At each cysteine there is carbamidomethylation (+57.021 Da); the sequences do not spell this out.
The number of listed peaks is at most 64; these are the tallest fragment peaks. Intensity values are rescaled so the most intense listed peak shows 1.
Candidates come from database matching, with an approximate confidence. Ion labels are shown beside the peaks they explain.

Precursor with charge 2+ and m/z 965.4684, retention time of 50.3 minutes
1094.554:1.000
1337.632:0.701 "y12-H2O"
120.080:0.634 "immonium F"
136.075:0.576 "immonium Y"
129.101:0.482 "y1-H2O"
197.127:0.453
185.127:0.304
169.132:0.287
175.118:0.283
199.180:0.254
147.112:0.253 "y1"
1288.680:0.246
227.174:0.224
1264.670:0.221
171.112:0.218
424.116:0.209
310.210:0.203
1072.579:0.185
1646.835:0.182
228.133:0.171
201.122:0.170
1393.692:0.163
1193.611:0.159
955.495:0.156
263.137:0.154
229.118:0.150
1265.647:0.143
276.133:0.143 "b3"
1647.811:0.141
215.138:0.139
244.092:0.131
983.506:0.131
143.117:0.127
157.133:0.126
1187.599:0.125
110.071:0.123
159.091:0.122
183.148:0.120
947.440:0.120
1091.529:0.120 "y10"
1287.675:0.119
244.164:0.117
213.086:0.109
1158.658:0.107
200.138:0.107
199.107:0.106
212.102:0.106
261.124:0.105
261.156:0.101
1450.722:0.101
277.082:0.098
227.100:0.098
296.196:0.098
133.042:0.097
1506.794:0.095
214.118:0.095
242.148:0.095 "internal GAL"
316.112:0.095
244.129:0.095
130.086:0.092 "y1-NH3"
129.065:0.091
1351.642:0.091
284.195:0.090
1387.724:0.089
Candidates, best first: {"FAGALDTYTIEGLMQDGK": 0.60}

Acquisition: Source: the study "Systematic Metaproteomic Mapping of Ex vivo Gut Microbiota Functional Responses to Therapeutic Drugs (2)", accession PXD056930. Experimental condition: organism: human gut metagenome; material: feces (ex vivo cultured gut microbiota). The proteins had been digested by trypsin. The instrument in this experiment was Orbitrap Exploris 480; ions were fragmented by HCD.